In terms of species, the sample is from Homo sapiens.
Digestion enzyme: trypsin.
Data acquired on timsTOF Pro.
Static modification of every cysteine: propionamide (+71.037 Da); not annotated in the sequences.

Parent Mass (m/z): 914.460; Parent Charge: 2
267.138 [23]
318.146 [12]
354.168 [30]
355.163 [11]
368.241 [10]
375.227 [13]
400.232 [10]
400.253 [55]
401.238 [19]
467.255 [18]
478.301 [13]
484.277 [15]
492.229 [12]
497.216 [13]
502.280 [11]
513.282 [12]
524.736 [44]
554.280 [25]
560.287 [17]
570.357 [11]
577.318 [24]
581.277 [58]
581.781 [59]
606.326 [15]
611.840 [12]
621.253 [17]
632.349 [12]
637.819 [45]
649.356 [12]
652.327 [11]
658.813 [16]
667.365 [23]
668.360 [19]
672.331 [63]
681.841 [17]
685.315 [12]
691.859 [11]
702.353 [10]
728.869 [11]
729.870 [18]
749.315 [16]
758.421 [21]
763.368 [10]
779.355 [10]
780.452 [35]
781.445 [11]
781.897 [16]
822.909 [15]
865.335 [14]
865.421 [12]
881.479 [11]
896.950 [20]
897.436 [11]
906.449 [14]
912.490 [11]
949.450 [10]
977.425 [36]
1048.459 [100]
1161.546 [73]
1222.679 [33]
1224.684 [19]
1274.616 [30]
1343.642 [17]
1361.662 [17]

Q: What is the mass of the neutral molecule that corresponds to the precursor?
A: The expression (m/z − 1.00728) × 2 evaluates to 1826.905 Da.

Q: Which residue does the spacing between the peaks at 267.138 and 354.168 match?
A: The gap amounts to 87.030; the matching residue is serine (S) at residue mass 87.032.

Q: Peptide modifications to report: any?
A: No.

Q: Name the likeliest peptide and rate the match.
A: YAEEQQDLALLSISTF, confident

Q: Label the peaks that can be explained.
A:
- 1048.459: b9
- 1161.546: b10
- 977.425: b8
- 780.452: y7
- 1274.616: b11
- 354.168: y3
- 554.280: y5
- 667.365: y6
- 267.138: y2
- 401.238: LSIS internal
- 467.255: y4
- 621.253: b5
- 1343.642: b12-H2O
- 1361.662: b12
- 749.315: b6
- 649.356: y6-H2O

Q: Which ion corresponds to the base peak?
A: Identity of m/z 1048.459: b9 - the first 9 residues (YAEEQQDLA), charge 1+.